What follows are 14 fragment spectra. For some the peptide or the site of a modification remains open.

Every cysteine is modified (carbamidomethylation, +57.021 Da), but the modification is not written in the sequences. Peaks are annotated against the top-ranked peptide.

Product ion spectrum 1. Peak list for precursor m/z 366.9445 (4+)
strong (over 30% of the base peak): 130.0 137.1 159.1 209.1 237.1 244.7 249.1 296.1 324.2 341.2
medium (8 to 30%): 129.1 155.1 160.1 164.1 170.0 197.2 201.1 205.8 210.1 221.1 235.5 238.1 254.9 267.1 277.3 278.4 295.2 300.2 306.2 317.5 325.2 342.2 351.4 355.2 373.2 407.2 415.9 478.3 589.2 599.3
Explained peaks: 155.1 [y1]; 341.2 [y2]; 478.3 [y3]; 237.1 [b2]; 244.7 [b4++]; 137.1 [y1-H2O]; 355.2 [b3-H2O]; 209.1 [a2]; 373.2 [b3 or b6++]; 159.1 [imm W]
Leading candidate: HVK(+8)DEQIEHWK(+8) (confident, 99%)
Modified residues: a heavy SILAC label on K3 and a heavy SILAC label on K11; Calculated monoisotopic mass: 1463.7492 Da; Explained intensity: 43%; Observed mass: 1463.749 Da

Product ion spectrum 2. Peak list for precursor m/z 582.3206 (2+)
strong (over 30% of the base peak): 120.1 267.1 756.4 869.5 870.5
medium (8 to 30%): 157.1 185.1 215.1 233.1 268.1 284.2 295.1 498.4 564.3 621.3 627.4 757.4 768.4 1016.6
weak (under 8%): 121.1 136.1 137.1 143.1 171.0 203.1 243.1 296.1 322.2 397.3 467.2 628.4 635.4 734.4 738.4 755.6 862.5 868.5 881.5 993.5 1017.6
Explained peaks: 185.1 [y1]; 284.2 [y2]; 397.3 [y3]; 498.4 [y4]; 627.4 [y5]; 756.4 [y6]; 869.5 [y7]; 1016.6 [y8]; 295.1 [b2]; 738.4 [y6-H2O]; 862.5 [b7-H2O]; 267.1 [a2]; 628.4 [y5 isotope]; 757.4 [y6 isotope]; 870.5 [y7 isotope]; 1017.6 [y8 isotope]
Leading candidate: FFLEETLVR(+10) (confident, 99%)
Modified residues: a heavy SILAC label on R9; Calculated monoisotopic mass: 1162.6262 Da; Explained intensity: 60%; Observed mass: 1162.627 Da

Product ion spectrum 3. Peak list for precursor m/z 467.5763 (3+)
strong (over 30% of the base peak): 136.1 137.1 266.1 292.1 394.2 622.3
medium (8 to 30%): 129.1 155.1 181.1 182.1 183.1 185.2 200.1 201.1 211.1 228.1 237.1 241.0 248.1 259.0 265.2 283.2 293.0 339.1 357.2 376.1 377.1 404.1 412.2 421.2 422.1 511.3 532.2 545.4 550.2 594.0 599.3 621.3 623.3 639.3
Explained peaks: 155.1 [y1]; 283.2 [y2]; 412.2 [y3]; 511.3 [y4]; 639.3 [y5]; 259.0 [b2]; 550.2 [b4]; 265.2 [y2-H2O]; 266.1 [y2-NH3]; 622.3 [y5-NH3]; 241.0 [b2-H2O]; 404.1 [b3-H2O]; 532.2 [b4-H2O]; 394.2 [a3]; 136.1 [imm Y]; 623.3 [y5-NH3 isotope]
Leading candidate: EEYQLVQVEQK(+8) (confident, 99%)
Modified residues: a heavy SILAC label on K11; Calculated monoisotopic mass: 1399.7075 Da; Explained intensity: 50%; Observed mass: 1399.707 Da

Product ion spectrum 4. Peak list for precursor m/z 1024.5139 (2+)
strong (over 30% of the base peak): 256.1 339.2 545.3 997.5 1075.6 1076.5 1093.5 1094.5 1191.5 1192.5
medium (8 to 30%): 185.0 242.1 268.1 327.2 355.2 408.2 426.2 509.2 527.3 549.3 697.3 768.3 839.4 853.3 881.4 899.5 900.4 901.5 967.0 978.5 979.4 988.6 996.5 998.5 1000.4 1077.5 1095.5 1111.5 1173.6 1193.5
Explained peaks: 242.1 [y2]; 339.2 [y3]; 549.3 [y5]; 900.4 [y8]; 997.5 [y9]; 1094.5 [y10]; 1191.5 [y11]; 185.0 [b2]; 256.1 [b3]; 355.2 [b4]; 426.2 [b5]; 527.3 [b6]; 899.5 [y9-H3PO4]; 979.4 [y9-H2O]; 996.5 [y10-H3PO4]; 1093.5 [y11-H3PO4]; 1173.6 [y11-H2O]; 408.2 [b5-H2O]; 509.2 [b6-H2O]; 697.3 [b8-H2O]; 768.3 [b9-H2O]; 839.4 [b10-H2O]; 327.2 [a4]; 998.5 [y9 isotope]; 1095.5 [y10 isotope]; 1192.5 [y11 isotope]
Leading candidate: SPAVATSTAAPPPPSS(ph)PLPSK(+8) (fairly confident, 85%); alternatively SPAVATSTAAPPPPS(ph)SPLPSK(+8) (doubtful, 10%)
Modified residues: phosphorylation on S16 and a heavy SILAC label on K21; Calculated monoisotopic mass: 2047.0118 Da; Explained intensity: 72%; Observed mass: 2047.013 Da

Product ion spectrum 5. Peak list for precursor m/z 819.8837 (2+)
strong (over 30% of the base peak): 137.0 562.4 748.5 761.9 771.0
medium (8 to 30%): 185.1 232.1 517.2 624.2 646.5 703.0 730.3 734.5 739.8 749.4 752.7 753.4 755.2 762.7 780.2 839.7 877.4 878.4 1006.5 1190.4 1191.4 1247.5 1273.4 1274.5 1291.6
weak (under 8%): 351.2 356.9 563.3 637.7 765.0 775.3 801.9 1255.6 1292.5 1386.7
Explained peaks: 185.1 [y1]; 562.4 [y5]; 748.5 [y7]; 877.4 [y8]; 1006.5 [y9]; 351.2 [b3]; 730.3 [y7-H2O]; 1190.4 [y11-H3PO4]; 1291.6 [y12-H3PO4]; 646.5 [y12-H3PO4++]; 703.0 [y13-H3PO4++]; 232.1 [b2-H2O]; 771.0 [precursor-H3PO4++]; 563.3 [y5 isotope]; 878.4 [y8 isotope]; 1191.4 [y11-H3PO4 isotope]; 1292.5 [y12-H3PO4 isotope]
Leading candidate: K(+8)LTS(ph)DEEGEPSGK(+8)R(+10) (fairly confident, 95%)
Modified residues: a heavy SILAC label on K1, phosphorylation on S4, a heavy SILAC label on K13 and a heavy SILAC label on R14; Calculated monoisotopic mass: 1637.7508 Da; Explained intensity: 47%; Observed mass: 1637.753 Da

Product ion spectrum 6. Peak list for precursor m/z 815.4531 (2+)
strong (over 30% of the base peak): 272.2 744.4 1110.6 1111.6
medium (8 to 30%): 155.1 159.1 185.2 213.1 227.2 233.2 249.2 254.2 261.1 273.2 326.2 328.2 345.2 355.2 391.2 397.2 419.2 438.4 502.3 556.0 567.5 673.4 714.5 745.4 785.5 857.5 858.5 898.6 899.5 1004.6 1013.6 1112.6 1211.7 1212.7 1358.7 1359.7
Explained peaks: 155.1 [y1]; 438.4 [y4]; 567.5 [y5]; 714.5 [y6]; 785.5 [y7]; 898.6 [y8]; 1013.6 [y9]; 1110.6 [y10]; 556.0 [y10++]; 1211.7 [y11]; 159.1 [b2]; 272.2 [b3]; 419.2 [b4]; 502.3 [b5-H2O]; 391.2 [a4]; 254.2 [y2 or b3-H2O]; 1358.7 [y12 or b13-H2O]; 899.5 [y8 isotope]; 1111.6 [y10 isotope]; 1212.7 [y11 isotope]
Leading candidate: TGLFTPDLAFEAIVK(+8) (confident, 99%)
Modified residues: a heavy SILAC label on K15; Calculated monoisotopic mass: 1628.8905 Da; Explained intensity: 63%; Observed mass: 1628.892 Da

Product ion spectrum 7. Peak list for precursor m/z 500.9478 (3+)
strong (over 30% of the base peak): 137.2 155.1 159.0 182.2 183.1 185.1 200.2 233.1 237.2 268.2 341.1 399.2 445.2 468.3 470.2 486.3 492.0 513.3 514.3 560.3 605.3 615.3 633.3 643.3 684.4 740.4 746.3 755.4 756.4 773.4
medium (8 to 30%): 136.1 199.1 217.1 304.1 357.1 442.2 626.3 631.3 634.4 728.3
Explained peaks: 155.1 [y1]; 268.2 [y2]; 468.3 [y4]; 684.4 [y6]; 755.4 [y7]; 486.3 [b4]; 633.3 [b5]; 746.3 [b6]; 199.1 [b3-H2O++]; 615.3 [b5-H2O]; 728.3 [b6-H2O]; 136.1 [imm Y]; 634.4 [b5 isotope]
Leading candidate: K(+8)YDAFLASESLIK(+8) (confident, 99%)
Modified residues: a heavy SILAC label on K1 and a heavy SILAC label on K13; Calculated monoisotopic mass: 1499.8206 Da; Explained intensity: 36%; Observed mass: 1499.822 Da

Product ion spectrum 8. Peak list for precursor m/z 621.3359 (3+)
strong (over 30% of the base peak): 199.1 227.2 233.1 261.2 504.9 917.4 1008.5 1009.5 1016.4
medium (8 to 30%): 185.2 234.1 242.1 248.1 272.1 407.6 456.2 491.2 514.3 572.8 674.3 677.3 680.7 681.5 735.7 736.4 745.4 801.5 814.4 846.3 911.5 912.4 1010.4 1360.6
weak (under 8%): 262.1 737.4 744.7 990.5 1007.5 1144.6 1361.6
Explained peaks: 185.2 [y1]; 272.1 [y2]; 514.3 [y4]; 677.3 [y5]; 814.4 [y6]; 911.5 [y7]; 456.2 [y7++]; 1008.5 [y8]; 504.9 [y8++]; 1144.6 [y9]; 572.8 [y9++]; 1360.6 [y11]; 680.7 [y11++]; 745.4 [y12++]; 801.5 [y13++]; 261.2 [b2]; 990.5 [y8-H2O]; 233.1 [a2]; 912.4 [y7 isotope]; 1009.5 [y8 isotope]; 1361.6 [y11 isotope]
Leading candidate: FIIQSEK(+8)PPHYLESR(+10) (confident, 99%)
Modified residues: a heavy SILAC label on K7 and a heavy SILAC label on R15; Calculated monoisotopic mass: 1860.9853 Da; Explained intensity: 61%; Observed mass: 1860.986 Da

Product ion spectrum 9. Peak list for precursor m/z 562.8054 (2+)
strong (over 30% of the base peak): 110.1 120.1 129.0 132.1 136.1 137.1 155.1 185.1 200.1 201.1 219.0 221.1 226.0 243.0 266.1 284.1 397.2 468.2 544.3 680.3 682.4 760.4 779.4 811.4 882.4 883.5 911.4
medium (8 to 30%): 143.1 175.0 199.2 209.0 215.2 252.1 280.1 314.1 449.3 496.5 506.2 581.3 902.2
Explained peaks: 155.1 [y1]; 284.1 [y2]; 397.2 [y3]; 468.2 [y4]; 581.3 [y5]; 682.4 [y6]; 811.4 [y7]; 882.4 [y8]; 506.2 [y9++]; 243.0 [b2]; 314.1 [b3]; 544.3 [b5]; 137.1 [y1-H2O]; 226.0 [b2-NH3]; 215.2 [a2]; 883.5 [y8 isotope]
Leading candidate: NQAETIALEK(+8) (confident, 99%)
Modified residues: a heavy SILAC label on K10; Calculated monoisotopic mass: 1123.5965 Da; Explained intensity: 43%; Observed mass: 1123.596 Da

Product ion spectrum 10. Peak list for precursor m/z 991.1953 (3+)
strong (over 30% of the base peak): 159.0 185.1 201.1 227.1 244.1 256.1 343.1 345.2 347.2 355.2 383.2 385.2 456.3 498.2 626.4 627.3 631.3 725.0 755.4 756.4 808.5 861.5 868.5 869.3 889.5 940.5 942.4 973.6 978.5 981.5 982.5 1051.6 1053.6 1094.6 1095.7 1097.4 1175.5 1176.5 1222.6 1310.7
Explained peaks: nothing assigned
Leading candidate: none found
Observed mass: 2970.564 Da

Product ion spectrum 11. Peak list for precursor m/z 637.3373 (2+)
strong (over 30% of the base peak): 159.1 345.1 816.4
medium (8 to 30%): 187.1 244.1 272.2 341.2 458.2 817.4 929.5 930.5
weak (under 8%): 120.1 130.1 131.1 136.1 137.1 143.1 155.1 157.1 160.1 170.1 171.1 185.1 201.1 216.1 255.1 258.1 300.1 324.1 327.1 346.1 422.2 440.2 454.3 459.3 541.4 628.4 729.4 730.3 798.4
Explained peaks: 155.1 [y1]; 341.2 [y2]; 454.3 [y3]; 541.4 [y4]; 729.4 [y6]; 816.4 [y7]; 929.5 [y8]; 345.1 [b3]; 458.2 [b4]; 137.1 [y1-H2O]; 324.1 [y2-NH3]; 798.4 [y7-H2O]; 327.1 [b3-H2O]; 440.2 [b4-H2O]; 459.3 [b4 isotope]; 730.3 [y6 isotope]; 817.4 [y7 isotope]; 930.5 [y8 isotope]
Leading candidate: TGWISTSSIWK(+8) (confident, 99%)
Modified residues: a heavy SILAC label on K11; Calculated monoisotopic mass: 1272.6594 Da; Explained intensity: 49%; Observed mass: 1272.660 Da

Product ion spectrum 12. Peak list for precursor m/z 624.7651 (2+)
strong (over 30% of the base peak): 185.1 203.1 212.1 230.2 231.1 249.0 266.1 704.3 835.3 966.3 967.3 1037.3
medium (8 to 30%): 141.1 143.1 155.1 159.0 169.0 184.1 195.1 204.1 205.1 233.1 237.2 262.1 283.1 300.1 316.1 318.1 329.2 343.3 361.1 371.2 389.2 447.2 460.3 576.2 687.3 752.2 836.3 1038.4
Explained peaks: 185.1 [y1]; 316.1 [y2]; 447.2 [y3]; 576.2 [y4]; 704.3 [y5]; 835.3 [y6]; 966.3 [y7]; 1037.3 [y8]; 212.1 [b2]; 283.1 [b3]; 687.3 [y5-NH3]; 195.1 [b2-NH3]; 266.1 [b3-NH3]; 184.1 [a2]; 836.3 [y6 isotope]; 967.3 [y7 isotope]; 1038.4 [y8 isotope]
Leading candidate: NPAMMQEMMR(+10) (confident, 99%)
Modified residues: a heavy SILAC label on R10; Calculated monoisotopic mass: 1247.5159 Da; Explained intensity: 55%; Observed mass: 1247.516 Da

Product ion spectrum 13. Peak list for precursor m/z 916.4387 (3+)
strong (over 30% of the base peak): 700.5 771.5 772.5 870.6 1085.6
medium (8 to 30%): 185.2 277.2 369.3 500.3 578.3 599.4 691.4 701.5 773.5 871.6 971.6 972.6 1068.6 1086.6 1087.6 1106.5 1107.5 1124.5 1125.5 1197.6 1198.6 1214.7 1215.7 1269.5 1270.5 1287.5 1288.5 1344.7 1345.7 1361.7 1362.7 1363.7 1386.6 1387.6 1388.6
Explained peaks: 185.2 [y1]; 369.3 [y3]; 500.3 [y4]; 599.4 [y5]; 700.5 [y6]; 771.5 [y7]; 870.6 [y8]; 971.6 [y9]; 1085.6 [y10]; 1214.7 [y11]; 1361.7 [y12]; 578.3 [b4]; 691.4 [b5]; 1124.5 [b10]; 1287.5 [b11]; 1386.6 [b12]; 1068.6 [y10-NH3]; 1197.6 [y11-NH3]; 1106.5 [b10-H2O]; 1269.5 [b11-H2O]; 1270.5 [b11-NH3]; 701.5 [y6 isotope]; 772.5 [y7 isotope]; 871.6 [y8 isotope]; 972.6 [y9 isotope]; 1086.6 [y10 isotope]; 1198.6 [y11-NH3 isotope]; 1215.7 [y11 isotope]; 1362.7 [y12 isotope]; 1387.6 [b12 isotope]
Leading candidate: YNYHLDSSGSYVFENTVATVMALR(+10) (confident, 99%)
Modified residues: a heavy SILAC label on R24; Calculated monoisotopic mass: 2746.2936 Da; Explained intensity: 82%; Observed mass: 2746.294 Da

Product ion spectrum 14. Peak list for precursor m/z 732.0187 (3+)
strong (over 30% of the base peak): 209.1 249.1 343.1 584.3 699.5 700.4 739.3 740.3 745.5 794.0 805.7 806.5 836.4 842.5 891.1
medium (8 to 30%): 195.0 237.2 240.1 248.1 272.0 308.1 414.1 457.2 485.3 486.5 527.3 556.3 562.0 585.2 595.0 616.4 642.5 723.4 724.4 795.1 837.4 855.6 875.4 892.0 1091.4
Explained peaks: nothing assigned
Leading candidate: no peptide assigned
Observed mass: 2193.034 Da

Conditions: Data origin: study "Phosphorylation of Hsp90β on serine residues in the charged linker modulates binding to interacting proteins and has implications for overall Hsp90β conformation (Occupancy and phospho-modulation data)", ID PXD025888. The sample derives from Homo sapiens. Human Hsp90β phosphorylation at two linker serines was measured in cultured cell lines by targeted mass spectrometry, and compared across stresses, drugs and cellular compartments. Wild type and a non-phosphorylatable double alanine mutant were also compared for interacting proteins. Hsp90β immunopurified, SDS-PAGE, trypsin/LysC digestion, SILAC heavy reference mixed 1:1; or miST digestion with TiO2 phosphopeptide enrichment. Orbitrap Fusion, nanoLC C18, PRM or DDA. For these measurements the instrument was Orbitrap Fusion. Expect fragment mass errors of up to 0.5 m/z.